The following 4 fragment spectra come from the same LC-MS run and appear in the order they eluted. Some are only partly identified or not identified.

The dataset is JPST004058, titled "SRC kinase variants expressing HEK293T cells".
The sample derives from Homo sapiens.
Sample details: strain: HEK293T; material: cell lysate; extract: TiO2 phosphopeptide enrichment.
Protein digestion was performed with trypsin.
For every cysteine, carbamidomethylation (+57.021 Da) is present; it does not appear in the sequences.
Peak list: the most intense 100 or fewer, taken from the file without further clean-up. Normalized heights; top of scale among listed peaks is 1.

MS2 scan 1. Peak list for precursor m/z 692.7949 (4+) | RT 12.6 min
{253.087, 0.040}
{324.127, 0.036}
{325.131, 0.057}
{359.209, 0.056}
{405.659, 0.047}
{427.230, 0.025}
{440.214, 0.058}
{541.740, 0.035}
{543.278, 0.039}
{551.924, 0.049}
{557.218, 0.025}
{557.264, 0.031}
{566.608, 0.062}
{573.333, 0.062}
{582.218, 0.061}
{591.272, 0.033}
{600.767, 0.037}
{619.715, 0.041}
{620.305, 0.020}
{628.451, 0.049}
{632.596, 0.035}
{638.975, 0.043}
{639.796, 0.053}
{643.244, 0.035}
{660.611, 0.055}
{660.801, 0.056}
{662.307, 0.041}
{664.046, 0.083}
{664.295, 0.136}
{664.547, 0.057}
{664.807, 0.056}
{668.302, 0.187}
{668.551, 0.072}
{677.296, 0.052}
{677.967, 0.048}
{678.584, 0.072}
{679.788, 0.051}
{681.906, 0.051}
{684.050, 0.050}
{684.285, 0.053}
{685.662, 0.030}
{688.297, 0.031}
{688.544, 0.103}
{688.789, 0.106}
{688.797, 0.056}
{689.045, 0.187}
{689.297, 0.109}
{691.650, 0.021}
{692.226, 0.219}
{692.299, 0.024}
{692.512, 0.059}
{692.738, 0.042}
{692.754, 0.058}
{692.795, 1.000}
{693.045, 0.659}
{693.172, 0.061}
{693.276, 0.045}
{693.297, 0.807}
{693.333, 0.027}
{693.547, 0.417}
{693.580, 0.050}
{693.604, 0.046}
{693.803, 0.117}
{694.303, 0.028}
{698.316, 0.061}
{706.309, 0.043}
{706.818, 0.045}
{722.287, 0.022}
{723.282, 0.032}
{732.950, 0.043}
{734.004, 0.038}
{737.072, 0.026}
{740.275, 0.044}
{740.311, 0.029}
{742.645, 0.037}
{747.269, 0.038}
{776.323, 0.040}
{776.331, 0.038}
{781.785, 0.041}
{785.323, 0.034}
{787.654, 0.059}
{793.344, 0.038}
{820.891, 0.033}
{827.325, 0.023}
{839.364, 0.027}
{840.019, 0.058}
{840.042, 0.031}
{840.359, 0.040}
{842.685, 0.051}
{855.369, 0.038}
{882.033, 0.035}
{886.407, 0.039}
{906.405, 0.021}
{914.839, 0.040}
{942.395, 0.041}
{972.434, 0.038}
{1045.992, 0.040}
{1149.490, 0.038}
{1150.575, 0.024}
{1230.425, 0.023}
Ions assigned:
- 573.333: y5
- 855.369: y7
- 942.395: y8
- 706.309: y12^2
- 820.891: y14^2
- 566.608: y15^3
- 839.364: y23^3
- 324.127: b3
- 582.218: b5
- 740.275: b7
- 827.325: b8
- 785.323: b15^2
- 591.272: y10-H2O^2
- 1149.490: y21-H2O^2
- 722.287: b7-H2O
- 776.323: b15-H2O^2
- 668.302: prec-H3PO4^4
- 688.297: prec-H2O^4
- 688.544: prec-NH3^4
- 692.795: prec^4
- 427.230: internal-QGLQ
- 668.551: prec-H3PO4^4 13C
- 688.789: prec-NH3^4 13C
- 688.797: prec-NH3^4 13C
- 689.045: prec-NH3^4 13C2
- 689.297: prec-NH3^4 13C3
- 693.045: prec^4 13C
- 693.297: prec^4 13C2
- 693.547: prec^4 13C3
Potential peptides:
1. DHAEEGTSEDGTKPDEKSS[Phospho]DQGLQK (prob. 0.80)
2. DHAEEGTSEDGTKPDEKS[Phospho]SDQGLQK (prob. 0.20)
Positional isomers that this scan does not fully resolve.
From protein: G patch domain-containing protein 8 (GPATCH8, Q9UKJ3)
Observed mass: 2767.150 Da

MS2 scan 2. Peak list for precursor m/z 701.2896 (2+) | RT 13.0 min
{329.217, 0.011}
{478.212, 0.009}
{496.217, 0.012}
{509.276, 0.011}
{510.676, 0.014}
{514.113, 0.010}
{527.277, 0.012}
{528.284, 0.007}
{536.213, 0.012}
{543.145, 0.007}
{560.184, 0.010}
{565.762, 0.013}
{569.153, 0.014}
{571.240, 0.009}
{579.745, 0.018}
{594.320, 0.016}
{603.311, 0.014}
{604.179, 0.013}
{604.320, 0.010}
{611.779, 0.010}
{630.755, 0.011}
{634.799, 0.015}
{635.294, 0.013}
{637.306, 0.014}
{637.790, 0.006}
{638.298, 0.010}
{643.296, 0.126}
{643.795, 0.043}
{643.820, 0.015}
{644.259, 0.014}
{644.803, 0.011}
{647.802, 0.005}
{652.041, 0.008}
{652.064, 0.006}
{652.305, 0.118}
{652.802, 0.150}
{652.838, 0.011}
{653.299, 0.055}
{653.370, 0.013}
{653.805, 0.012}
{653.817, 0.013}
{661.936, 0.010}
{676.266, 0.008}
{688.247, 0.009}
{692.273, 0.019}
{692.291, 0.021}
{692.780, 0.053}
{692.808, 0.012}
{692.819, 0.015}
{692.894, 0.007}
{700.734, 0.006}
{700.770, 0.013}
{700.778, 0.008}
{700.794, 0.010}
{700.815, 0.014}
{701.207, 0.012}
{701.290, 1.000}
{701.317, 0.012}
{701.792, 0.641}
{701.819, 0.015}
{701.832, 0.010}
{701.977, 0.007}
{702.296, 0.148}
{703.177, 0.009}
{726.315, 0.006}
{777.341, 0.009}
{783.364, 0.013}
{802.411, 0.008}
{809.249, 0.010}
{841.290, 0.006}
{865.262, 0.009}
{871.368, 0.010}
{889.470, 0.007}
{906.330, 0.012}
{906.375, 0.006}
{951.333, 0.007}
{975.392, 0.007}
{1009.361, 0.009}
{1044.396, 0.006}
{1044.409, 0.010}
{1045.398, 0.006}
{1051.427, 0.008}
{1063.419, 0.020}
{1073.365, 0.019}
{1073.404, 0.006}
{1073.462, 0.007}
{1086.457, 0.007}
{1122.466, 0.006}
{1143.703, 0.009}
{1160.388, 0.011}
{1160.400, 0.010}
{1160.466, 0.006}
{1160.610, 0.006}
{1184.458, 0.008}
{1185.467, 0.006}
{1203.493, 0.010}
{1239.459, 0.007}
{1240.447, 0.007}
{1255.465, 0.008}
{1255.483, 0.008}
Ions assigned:
- 676.266: y5
- 906.375: y7
- 1073.365: y8
- 1160.388: y9
- 329.217: b3
- 496.217: b4
- 726.315: b6
- 1255.465: b10
- 975.392: y8-H3PO4
- 478.212: b4-H2O
- 527.277: b5-H3PO4
- 871.368: b7-H3PO4
- 951.333: b7-H2O
- 1086.457: b9-H3PO4
- 652.305: prec-H3PO4^2
- 692.291: prec-H2O^2
- 692.780: prec-NH3^2
- 701.290: prec^2
- 528.284: b5-H3PO4 13C
- 652.802: prec-H3PO4^2 13C
- 653.299: prec-H3PO4^2 13C2
- 653.805: prec-H3PO4^2 13C3
- 701.792: prec^2 13C
Potential peptides:
1. KLSS[Phospho]ETY[Phospho]SQAK (prob. 0.95)
Elemental formula: C53H90N14O26P2
Matched intensity: 67%
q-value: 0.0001
From protein: RNA cytosine C(5)-methyltransferase NSUN2 (NSUN2, Q08J23)
Observed mass: 1400.565 Da

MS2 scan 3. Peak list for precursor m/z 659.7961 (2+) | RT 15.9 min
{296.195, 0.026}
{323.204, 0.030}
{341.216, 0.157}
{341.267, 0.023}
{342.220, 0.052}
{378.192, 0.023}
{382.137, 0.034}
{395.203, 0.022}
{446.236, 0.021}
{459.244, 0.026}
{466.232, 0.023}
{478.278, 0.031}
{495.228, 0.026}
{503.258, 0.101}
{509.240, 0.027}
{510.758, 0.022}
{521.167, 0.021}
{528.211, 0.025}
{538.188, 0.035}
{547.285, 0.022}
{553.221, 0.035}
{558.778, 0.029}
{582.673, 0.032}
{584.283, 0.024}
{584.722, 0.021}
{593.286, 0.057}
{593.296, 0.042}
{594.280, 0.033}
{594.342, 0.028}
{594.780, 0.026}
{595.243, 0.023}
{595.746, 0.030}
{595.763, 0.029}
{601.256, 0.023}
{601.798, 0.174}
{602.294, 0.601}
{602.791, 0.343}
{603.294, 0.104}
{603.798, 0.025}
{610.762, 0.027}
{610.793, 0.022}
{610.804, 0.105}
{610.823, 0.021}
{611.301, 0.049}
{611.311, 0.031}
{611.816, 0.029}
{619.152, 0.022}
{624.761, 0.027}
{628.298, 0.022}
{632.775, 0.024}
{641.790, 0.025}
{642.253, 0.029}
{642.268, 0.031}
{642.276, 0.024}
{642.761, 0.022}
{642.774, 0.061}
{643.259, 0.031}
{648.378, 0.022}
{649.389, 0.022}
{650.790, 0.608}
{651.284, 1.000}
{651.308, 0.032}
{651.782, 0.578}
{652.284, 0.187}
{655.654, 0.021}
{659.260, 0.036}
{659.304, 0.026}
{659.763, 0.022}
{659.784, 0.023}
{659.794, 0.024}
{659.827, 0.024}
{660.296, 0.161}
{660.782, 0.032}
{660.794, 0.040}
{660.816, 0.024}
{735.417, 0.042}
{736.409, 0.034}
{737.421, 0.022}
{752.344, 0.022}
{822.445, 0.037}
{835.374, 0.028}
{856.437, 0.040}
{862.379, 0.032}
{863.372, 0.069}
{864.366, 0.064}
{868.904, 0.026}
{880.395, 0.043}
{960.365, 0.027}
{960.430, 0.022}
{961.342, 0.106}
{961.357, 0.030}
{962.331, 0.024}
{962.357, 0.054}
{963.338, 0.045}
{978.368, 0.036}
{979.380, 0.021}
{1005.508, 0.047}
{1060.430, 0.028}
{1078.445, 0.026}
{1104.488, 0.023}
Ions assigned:
- 341.216: y3
- 478.278: y4
- 648.378: y6
- 735.417: y7
- 822.445: y8
- 495.228: y9^2
- 595.763: y11^2
- 978.368: b9
- 446.236: y9-H3PO4^2
- 1005.508: y10-H3PO4
- 503.258: y10-H3PO4^2
- 880.395: b9-H3PO4
- 960.365: b9-H2O
- 961.342: b9-NH3
- 610.804: prec-H3PO4^2
- 650.790: prec-H2O^2
- 651.284: prec-NH3^2
- 659.794: prec^2
- 395.203: internal-SGLH
- 342.220: y3 13C
- 611.301: prec-H3PO4^2 13C
- 611.311: prec-H3PO4^2 13C
- 611.816: prec-H3PO4^2 13C2
- 651.782: prec-NH3^2 13C
- 652.284: prec-NH3^2 13C2
- 979.380: b9 13C
Potential peptides:
1. QSNS[Phospho]SSGLHPPK (prob. 0.95)
Elemental formula: C51H84N17O22P
Matched intensity: 50%
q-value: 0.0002
From protein: DmX-like protein 1 (DMXL1, Q9Y485)
Observed mass: 1317.578 Da

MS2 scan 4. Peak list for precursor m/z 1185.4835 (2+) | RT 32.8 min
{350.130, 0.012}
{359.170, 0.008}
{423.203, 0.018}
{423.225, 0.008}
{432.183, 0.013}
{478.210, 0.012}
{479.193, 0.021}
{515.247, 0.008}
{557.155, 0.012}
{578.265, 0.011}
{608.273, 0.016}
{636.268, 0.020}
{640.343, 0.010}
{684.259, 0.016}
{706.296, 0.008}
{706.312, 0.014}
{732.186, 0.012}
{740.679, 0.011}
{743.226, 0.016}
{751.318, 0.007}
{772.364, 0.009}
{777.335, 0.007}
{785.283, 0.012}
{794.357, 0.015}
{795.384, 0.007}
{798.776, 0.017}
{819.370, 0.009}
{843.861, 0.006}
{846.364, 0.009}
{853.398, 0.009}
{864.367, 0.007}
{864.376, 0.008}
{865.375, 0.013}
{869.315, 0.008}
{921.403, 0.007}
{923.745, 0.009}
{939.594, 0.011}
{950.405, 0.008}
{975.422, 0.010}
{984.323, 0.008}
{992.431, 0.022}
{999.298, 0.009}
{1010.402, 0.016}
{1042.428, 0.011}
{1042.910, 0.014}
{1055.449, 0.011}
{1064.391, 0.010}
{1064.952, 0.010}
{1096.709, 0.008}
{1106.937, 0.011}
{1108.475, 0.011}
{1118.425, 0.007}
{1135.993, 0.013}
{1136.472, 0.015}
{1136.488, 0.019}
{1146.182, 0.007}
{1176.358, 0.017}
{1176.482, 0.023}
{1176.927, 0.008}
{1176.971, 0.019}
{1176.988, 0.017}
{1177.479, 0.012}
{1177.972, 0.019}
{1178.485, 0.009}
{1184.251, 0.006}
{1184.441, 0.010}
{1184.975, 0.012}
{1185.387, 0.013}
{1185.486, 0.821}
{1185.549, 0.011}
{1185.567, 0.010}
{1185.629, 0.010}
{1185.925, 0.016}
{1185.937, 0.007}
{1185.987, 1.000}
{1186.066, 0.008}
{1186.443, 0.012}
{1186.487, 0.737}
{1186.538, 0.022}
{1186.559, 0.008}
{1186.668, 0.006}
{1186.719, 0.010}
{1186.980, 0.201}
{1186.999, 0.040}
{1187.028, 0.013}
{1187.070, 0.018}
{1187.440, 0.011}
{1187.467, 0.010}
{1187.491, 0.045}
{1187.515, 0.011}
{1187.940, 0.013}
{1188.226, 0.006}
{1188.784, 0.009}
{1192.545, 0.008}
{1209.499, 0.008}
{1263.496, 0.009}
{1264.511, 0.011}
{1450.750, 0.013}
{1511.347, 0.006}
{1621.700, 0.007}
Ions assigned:
- 479.193: y4
- 578.265: y5
- 706.312: y6
- 1263.496: y10
- 1042.428: y18^2
- 636.268: b7
- 864.376: b9
- 921.403: b10
- 992.431: b11
- 432.183: b5-H2O
- 846.364: b9-H2O
- 608.273: a7
- 1136.472: prec-H3PO4^2
- 1176.482: prec-H2O^2
- 1185.486: prec^2
- 1176.988: prec-H2O^2 13C
- 1264.511: y10 13C
Potential peptides:
1. TGGAYGEDLGADY[Phospho]NLSQVCDGK (prob. 0.80)
2. TGGAYGEDLGADYNLS[Phospho]QVCDGK (prob. 0.15)
Positional isomers that this scan does not fully resolve.
From protein: Fatty acid synthase (FASN, P49327)
Observed mass: 2368.952 Da